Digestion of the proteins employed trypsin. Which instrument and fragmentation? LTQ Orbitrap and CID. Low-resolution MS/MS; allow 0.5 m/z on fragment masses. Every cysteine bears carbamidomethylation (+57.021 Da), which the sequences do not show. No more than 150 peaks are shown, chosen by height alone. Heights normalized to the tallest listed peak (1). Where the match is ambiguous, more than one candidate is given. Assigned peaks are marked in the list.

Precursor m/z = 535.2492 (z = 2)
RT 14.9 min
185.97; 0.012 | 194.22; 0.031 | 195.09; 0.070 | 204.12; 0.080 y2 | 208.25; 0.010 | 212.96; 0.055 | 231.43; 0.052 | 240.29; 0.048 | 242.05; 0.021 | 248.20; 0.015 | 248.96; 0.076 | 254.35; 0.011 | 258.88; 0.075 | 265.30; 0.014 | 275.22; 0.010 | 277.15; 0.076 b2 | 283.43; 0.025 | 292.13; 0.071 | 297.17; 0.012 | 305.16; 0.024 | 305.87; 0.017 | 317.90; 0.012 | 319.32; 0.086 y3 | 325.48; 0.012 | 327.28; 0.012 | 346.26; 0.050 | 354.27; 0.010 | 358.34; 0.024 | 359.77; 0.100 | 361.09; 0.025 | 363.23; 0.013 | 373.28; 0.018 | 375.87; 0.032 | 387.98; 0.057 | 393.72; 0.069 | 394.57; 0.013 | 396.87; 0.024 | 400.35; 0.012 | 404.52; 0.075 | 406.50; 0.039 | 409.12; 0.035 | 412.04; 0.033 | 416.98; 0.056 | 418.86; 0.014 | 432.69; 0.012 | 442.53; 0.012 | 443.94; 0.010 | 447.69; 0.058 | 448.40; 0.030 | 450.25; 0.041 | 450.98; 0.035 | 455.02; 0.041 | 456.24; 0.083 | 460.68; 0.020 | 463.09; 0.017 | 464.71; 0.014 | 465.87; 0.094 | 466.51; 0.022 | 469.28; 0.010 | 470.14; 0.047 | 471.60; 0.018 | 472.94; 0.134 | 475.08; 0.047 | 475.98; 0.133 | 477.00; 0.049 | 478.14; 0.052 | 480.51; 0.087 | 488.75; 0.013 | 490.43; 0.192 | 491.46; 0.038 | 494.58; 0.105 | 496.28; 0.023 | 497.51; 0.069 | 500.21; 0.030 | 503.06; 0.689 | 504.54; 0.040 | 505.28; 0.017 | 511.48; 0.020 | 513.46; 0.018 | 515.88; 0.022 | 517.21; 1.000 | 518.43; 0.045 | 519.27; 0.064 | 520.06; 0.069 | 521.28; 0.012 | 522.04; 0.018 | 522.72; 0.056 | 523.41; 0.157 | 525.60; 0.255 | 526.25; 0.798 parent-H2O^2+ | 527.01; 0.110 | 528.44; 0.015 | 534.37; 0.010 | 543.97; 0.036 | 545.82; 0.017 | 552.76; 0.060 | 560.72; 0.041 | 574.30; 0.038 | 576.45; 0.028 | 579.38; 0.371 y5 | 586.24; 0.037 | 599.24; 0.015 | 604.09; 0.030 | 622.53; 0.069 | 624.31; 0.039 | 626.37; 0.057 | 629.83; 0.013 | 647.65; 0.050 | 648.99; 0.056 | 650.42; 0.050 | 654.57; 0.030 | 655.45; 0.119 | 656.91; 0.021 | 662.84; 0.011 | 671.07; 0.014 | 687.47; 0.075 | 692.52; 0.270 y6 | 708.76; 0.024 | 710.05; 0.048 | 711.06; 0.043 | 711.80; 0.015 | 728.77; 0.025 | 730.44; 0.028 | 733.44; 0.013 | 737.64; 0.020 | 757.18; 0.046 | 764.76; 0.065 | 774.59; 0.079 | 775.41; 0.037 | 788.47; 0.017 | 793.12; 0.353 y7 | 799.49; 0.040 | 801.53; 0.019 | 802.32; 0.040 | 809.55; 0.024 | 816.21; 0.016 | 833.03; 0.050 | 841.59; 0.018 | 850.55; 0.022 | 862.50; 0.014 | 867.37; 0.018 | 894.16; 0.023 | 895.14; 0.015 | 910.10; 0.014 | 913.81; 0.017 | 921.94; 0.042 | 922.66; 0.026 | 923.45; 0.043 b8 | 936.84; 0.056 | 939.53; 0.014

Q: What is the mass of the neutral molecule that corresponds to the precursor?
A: Mass (neutral) 1068.484 Da, computed as (m/z − 1.00728) × 2.

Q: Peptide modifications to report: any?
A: Yes, this peptide has oxidation on M1 and oxidation on M6.

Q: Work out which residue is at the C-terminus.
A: K, that is, lysine.

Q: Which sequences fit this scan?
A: M(+15.99)ETIIM(+15.99)DGK
P(correct): 0.99

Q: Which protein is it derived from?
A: Bifunctional protein FolD (folD, A0A2T5IKH1), residues 1 to 9.

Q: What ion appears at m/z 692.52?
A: The signal at m/z 692.52 is annotated y6: the last 6 residues (IIMDGK), charge 1+.

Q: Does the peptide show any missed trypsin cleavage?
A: No missed sites.

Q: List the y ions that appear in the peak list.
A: y2, y3, y5, y6 and y7.